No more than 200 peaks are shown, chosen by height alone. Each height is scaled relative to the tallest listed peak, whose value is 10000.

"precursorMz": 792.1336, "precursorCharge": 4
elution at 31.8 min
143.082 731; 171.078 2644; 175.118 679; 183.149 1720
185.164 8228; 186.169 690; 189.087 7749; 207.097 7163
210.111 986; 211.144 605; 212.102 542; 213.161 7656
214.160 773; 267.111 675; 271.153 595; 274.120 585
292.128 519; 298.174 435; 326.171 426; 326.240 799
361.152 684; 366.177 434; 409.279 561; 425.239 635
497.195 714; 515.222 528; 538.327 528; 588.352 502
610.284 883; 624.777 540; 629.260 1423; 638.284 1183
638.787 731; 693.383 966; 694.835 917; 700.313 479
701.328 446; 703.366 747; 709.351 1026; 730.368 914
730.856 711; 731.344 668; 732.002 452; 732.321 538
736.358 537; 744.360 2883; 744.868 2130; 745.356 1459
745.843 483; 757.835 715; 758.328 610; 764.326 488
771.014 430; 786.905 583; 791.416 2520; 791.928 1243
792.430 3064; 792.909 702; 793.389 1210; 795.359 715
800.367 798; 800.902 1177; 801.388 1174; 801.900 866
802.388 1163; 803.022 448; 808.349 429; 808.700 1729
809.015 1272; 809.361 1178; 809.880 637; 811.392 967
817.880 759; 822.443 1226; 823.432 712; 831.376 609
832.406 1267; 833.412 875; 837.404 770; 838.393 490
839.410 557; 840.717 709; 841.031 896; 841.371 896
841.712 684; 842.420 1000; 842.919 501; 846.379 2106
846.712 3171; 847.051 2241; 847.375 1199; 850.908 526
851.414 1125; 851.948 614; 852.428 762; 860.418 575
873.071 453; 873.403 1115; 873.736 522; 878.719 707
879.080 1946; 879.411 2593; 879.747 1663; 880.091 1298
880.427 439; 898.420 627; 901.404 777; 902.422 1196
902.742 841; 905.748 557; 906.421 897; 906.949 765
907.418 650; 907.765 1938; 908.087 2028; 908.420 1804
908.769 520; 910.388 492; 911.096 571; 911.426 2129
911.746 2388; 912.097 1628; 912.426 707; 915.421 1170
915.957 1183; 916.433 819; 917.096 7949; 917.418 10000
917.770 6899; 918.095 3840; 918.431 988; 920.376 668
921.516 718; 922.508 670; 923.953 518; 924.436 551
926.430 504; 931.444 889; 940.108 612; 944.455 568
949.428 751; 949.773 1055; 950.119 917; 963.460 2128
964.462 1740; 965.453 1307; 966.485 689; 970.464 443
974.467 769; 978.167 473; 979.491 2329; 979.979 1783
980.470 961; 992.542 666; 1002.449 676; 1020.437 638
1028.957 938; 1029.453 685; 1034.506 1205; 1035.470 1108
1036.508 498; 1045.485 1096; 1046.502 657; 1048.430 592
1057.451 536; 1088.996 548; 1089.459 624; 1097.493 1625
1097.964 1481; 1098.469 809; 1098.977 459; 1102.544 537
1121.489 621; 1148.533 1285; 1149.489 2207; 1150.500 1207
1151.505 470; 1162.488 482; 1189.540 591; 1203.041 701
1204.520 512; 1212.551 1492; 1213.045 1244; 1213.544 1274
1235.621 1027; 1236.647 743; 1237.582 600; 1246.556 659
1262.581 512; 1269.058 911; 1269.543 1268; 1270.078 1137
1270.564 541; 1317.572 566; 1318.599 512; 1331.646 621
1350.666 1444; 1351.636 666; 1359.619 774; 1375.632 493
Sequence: IVITEHEVAQDDHLTQQYNEDRNPIST
Conf.: firm
Monoisotopic mass: 3164.5010 Da
Error: +1.3 ppm
Bonds covered: 17 of 26
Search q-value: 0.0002
Protein match: Semenogelin-2 (SEMG2, Q02383)
Residues: 556-582
Taxon: Homo sapiens
Measured neutral mass: 3164.505 Da
Marked peaks:
| m/z | ion |
|---|---|
| 185.164 | a2+ |
| 917.096 | b23+++ |
| 189.087 | y2-H2O+ |
| 213.161 | b2+ |
| 207.097 | y2+ |
| 744.360 | b13++ |
| 879.411 | b22+++ isotope |
| 979.491 | b17++ |
| 744.868 | b13++ isotope |
| 879.080 | b22+++ |
| 879.747 | b22+++ 2nd isotope |
| 1350.666 | b12+ |
| 822.443 | b7+ |
| 800.902 | b14++ |
| 851.414 | b15++ |
| 1045.485 | y9+ |
| 1235.621 | b11+ |
| 842.420 | b15-H2O++ |
| 693.383 | b6+ |
| 931.444 | y8+ |
| 326.240 | b3+ |
| 906.949 | b16-NH3++ |
| 921.516 | b8+ |
| 497.195 | int TEHE |
| 186.169 | a2+ isotope |
| 992.542 | b9+ |
| 831.376 | y14-NH3++ |
| 409.279 | b4-H2O+ |
| 515.222 | int NEDR |
| 538.327 | b5-H2O+ |
| 1318.599 | y11-H2O+ |
| 842.919 | b15-H2O++ isotope |
| 970.464 | b17-H2O++ |
| 298.174 | int PIS |
| 366.177 | int HEV |

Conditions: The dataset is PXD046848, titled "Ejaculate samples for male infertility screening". Taxon: Homo sapiens. Conditions of this sample: material: whole ejaculate; clinical group: healthy normozoospermic fertile. Protein cleavage by trypsin. These spectra were measured on Q Exactive HF.